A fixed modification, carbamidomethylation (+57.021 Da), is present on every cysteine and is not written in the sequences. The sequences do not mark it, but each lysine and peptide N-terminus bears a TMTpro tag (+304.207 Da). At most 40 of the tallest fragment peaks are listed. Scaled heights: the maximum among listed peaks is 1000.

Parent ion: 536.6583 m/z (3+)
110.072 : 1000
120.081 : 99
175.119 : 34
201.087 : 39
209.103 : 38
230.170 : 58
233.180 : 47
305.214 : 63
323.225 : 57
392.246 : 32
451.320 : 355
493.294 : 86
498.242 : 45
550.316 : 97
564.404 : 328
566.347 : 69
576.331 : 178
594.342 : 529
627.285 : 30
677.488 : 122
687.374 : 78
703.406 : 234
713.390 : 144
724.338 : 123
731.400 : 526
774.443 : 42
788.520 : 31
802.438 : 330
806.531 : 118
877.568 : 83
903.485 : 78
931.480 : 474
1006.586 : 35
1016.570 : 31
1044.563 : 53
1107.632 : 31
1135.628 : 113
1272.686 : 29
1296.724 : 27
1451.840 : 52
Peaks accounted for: 451.320 -> y1 +K, 564.404 -> y2 +L, 677.488 -> y3 +I, 806.531 -> y4 +E, 877.568 -> y5 +A, 392.246 -> b1 +S, 493.294 -> b2 +T, 594.342 -> b3 +T, 731.400 -> b4 +H, 802.438 -> b5 +A, 931.480 -> b6 +E, 1044.563 -> b7 +I, 788.520 -> y4-H2O, 576.331 -> b3-H2O, 713.390 -> b4-H2O, 566.347 -> a3, 703.406 -> a4, 774.443 -> a5, 903.485 -> a6, 1016.570 -> a7, 201.087 -> int AE, 209.103 -> int HA, 110.072 -> H immonium, 305.214 -> intact tag
Peptide call: STTHAEILK
Est. probability: 99%
Competing matches: none
Monoisotopic mass: 1606.9540 Da; Precursor error: -0.5 ppm; Share of listed intensity explained: 84%; Backbone bonds with an ion: 8 of 8; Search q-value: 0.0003; Protein: Alpha-1-antitrypsin-like (LOC103056397, A0A9F5IN98); Position in protein: 84-92; Species: Python bivittatus

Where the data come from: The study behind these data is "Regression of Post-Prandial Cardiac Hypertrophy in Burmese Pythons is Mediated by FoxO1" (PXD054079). The sample was sourced from Python bivittatus. Recorded for this sample: material: heart ventricle tissue; mixed: pooled feeding timepoints (TMT multiplex). The peptides result from digestion with trypsin. Data acquired on Q Exactive HF-X. Note that fragments of known charge are reported as if singly charged.